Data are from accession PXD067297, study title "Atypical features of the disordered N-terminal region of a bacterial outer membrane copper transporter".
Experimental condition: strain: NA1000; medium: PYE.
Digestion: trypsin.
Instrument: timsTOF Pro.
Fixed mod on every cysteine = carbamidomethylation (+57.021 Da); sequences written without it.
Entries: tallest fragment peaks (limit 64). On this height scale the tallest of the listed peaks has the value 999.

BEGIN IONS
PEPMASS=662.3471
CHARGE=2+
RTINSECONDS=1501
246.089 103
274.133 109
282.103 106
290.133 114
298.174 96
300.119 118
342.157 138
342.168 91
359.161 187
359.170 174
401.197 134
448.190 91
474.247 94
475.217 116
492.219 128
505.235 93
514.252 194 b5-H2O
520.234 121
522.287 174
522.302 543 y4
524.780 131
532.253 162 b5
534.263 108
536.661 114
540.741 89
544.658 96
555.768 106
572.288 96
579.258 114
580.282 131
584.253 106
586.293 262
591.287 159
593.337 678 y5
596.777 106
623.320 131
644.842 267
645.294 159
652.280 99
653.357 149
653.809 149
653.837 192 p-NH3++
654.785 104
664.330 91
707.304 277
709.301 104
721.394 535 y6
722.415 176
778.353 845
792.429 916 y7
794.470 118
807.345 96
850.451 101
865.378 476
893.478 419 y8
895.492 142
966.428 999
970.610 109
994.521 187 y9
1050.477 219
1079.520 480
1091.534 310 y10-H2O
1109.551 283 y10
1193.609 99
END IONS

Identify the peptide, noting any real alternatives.
1) LTDTTAQAAYLR 99%
Looks chimeric with: NMLTSAQMASDR, 2+, precursor 662.80. Ions: b2 246.089, b3 359.170, y6 707.304, y8 865.378, y9 966.428